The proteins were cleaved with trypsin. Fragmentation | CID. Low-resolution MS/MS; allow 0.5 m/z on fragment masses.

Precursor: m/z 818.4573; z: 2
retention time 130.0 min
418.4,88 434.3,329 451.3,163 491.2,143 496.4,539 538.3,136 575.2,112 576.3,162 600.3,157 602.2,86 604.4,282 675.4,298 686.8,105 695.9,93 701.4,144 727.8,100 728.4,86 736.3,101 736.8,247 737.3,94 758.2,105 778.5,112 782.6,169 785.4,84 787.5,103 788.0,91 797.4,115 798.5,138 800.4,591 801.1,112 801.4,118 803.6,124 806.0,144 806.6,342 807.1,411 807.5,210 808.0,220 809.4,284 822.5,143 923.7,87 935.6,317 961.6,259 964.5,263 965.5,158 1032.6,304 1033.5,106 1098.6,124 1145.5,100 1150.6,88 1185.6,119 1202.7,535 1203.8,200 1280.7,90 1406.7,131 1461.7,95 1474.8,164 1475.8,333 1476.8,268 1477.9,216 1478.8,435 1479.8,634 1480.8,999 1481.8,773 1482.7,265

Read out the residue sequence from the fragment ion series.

The precursor has m/z 818.4573 and charge 2+, which gives a neutral mass of 1634.900 Da.

y fragments, read from the C-terminus, starting with one water and one proton (19.018):
y? 451.3: +432.3 = possibly K(+304.21)
y? 538.3: +87.0 = S
y? 701.4: +163.1 = Y
y? 961.6: +260.2 = maybe E + M, or F + L/I, or L/I + M(+15.99), or P + Y; order not shown
y? 1032.6: +71.0 = A
y? 1145.5: +112.9 = L/I
y? 1202.7: +57.2 = G
From the last y ion to the intact peptide (MH+): 433.2 = E with the terminal +304.21

With a proton (1.007) as the starting point, the b ladder from the N-terminus reads:
b1 434.3: +433.3 = E with the terminal +304.21
b2 491.2: +56.9 = G
b3 604.4: +113.2 = L/I
b4 675.4: +71.0 = A
b5 822.5: +147.1 = F
b6 935.6: +113.1 = L/I
b7 1098.6: +163.0 = Y
b8 1185.6: +87.0 = S
b10 1461.7: +276.1 = maybe E + F, or E + M(+15.99), or L/I + Y; order not shown
Delta mass, final b ion to full peptide (MH+ minus water): 156.2 = R

Putting the steps together: [TMTpro]-EGLAFLYS(276.1 Da)R. This is not a full sequence. I and L are not distinguished.

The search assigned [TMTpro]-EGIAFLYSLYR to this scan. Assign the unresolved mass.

276.1 Da is LY, whose residues add up to 276.147.
Calculated mass 1634.899 Da; observed 1634.900 Da.

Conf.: 0.99
Matched peaks: 451.3 [y3] | 538.3 [y4] | 701.4 [y5] | 961.6 [y7] | 1032.6 [y8] | 1145.5 [y9] | 1202.7 [y10] | 434.3 [b1] | 491.2 [b2] | 604.4 [b3] | 675.4 [b4] | 822.5 [b5] | 935.6 [b6] | 1098.6 [b7] | 1185.6 [b8] | 1461.7 [b10] | 797.4 [y6-17] | 1280.7 [b9-18] | 576.3 [a3] | 809.4 [p-18^2+] | 1033.5 [y8 iso1] | 1203.8 [y10 iso1]